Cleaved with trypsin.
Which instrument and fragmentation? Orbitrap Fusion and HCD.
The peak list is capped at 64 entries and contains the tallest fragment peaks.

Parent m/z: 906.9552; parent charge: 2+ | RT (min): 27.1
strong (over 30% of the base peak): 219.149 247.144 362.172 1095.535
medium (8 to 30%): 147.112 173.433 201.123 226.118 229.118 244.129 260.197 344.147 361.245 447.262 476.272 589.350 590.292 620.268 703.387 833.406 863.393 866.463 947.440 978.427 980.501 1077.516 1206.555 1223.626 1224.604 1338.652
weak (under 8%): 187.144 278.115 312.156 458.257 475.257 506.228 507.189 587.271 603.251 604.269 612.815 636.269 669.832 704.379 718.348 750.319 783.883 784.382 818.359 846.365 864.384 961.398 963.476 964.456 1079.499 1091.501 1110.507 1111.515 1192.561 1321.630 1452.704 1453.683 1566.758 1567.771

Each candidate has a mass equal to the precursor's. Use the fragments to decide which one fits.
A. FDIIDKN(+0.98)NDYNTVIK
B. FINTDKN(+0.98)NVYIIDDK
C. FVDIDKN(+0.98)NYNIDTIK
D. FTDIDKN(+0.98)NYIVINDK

C = FVDIDKN(+0.98)NYNIDTIK. Ion matches (b and y): 4 for A, 2 for B, 19 for C and 2 for D.

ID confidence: very high, 99%
Peak labels: b3 362.172 | a2 219.149 | y9 1095.535 | b2 247.144 | y1 147.112 | y8 980.501 | y4 476.272 | y3 361.245 | internal DI-CO 201.123 | y11 1338.652 | internal DK 244.129 | y2 260.197 | y10 1223.626 | a4 447.262 | internal DI 229.118 | y7 866.463 | y5 589.350 | b10-H2O 1206.555 | y9-H2O 1077.516 | internal DID 344.147 | b7 833.406 | b8 947.440 | y13^2+ 13C 784.382 | y13 13C 1567.771 | internal NY 278.115 | y13 1566.758 | y11^2+ 669.832 | y13^2+ 783.883 | y8-NH3 963.476 | y11-NH3 1321.630 | y4-H2O 458.257 | b10-NH3^2+ 604.269 | internal YNID 506.228 | b4 475.257 | b9 13C 1111.515 | b9 1110.507